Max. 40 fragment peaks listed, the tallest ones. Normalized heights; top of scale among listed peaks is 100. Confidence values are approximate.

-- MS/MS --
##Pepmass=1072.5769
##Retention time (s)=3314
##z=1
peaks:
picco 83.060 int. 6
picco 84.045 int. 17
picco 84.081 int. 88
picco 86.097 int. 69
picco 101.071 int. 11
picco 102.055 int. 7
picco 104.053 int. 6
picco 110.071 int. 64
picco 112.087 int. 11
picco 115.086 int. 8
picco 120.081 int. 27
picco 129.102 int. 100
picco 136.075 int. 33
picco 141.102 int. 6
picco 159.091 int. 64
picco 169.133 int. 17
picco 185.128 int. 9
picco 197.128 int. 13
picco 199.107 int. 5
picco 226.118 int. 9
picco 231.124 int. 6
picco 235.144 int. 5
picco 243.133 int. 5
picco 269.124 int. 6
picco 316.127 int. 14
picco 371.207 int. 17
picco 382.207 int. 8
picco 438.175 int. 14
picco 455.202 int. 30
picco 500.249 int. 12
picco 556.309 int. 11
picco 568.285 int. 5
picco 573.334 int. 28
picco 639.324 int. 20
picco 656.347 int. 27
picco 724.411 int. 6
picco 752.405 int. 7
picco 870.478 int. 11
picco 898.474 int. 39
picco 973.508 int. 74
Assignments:
- y(5), 573.334
- b(2), 185.128
- b(3), 371.207
- b(4), 500.249
- b(5), 656.347
- b(7), 898.474
- y(5)-NH3, 556.309
- b(5)-NH3, 639.324
- b(6)-NH3, 752.405
- a(7), 870.478
- imm E-H2O, 84.045
- imm L/I, 86.097
- imm E, 102.055
- imm R-NH3, 112.087
- imm W, 159.091
What it could be:
1. ALWERIEGV (confidence 99%)
Mods: none
Molecular formula: C49H77N13O14
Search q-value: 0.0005
Organism: Homo sapiens

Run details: Biological source: Homo sapiens. Undigested sample; no protease applied. Source instrument: Q Exactive.